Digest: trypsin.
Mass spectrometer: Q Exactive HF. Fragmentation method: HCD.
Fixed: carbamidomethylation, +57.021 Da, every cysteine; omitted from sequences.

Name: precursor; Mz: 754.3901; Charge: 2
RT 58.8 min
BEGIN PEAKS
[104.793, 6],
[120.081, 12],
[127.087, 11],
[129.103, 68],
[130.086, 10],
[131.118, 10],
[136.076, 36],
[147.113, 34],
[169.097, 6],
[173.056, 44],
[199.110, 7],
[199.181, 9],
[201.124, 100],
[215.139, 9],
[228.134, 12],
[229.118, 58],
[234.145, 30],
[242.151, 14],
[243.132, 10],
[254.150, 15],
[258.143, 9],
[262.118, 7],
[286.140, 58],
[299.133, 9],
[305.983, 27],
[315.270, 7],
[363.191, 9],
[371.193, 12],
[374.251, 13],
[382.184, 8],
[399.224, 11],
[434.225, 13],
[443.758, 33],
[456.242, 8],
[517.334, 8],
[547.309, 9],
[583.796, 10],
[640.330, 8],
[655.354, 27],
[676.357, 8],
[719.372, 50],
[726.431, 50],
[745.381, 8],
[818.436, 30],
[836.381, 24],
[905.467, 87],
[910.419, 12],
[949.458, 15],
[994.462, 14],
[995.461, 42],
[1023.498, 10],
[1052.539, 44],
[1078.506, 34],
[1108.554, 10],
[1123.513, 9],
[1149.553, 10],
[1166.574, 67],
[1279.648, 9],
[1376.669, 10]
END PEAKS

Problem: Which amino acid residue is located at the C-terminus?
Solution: K = lysine.

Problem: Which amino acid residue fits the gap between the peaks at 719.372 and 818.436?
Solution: Observed difference: 99.064. Matching residue: valine (V). Residue mass: 99.068.

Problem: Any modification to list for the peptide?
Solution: No modifications to list.

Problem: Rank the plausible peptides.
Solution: DIINFSVSEEARK (confident, 99%)

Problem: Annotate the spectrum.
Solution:
| m/z | ion |
|---|---|
| 120.081 | imm. F |
| 129.103 | y1-H2O |
| 130.086 | y1-NH3 |
| 147.113 | y1 |
| 201.124 | a2 |
| 228.134 | int(IN) |
| 229.118 | b2 |
| 262.118 | int(NF) |
| 374.251 | y3 |
| 456.242 | b4 |
| 583.796 | y10^2+ |
| 640.330 | y11^2+ |
| 719.372 | y6 |
| 745.381 | precursor-H2O^2+ |
| 818.436 | y7 |
| 905.467 | y8 |
| 1052.539 | y9 |
| 1149.553 | y10-NH3 |
| 1166.574 | y10 |
| 1279.648 | y11 |

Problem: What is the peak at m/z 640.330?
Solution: The ion y11^2+ accounts for m/z 640.330: the last 11 residues (INFSVSEEARK), charge 2+.

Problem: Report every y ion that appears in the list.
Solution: y1, y3, y6, y7, y8, y9, y10 and y11.

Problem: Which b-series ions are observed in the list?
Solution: b2 and b4.